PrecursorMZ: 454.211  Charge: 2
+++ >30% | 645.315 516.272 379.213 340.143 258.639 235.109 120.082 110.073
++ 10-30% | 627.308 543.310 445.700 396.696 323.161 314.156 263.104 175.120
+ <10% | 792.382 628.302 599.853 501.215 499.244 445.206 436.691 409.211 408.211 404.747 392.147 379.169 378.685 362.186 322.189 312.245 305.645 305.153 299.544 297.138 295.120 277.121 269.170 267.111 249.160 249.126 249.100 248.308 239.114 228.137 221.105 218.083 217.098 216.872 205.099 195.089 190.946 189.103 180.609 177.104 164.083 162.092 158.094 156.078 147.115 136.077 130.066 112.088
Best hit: N[+0.9840]FEHGFR
Confidence: near certain
Monoisotopic mass: 906.3984 Da
Backbone bonds with an ion: 6 of 6
Taxon: Homo sapiens
Neutral mass: 906.407 Da
Interpreted peaks:
175.120: y1
322.189: y2
379.213: y3
516.272: y4
258.639: y4(2+)
645.315: y5
323.161: y5(2+)
792.382: y6
396.696: y6(2+)
263.104: b2
392.147: b3
158.094: y1-NH3
362.186: y3-NH3
499.244: y4-NH3
627.308: y5-H2O
314.156: y5-H2O(2+)
235.109: a2
445.206: precursor-H2O(2+)
445.700: precursor-NH3(2+)
177.104: GF-CO internal
195.089: HG internal
205.099: GF internal
239.114: EH-CO internal
249.100: EH-H2O internal
249.126: FE-CO internal
267.111: EH internal
277.121: FE internal
110.073: immonium H
112.088: immonium R-NH3
120.082: immonium F

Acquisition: The sample derives from Homo sapiens. The proteins were cleaved with trypsin. Fragment ions were generated by HCD.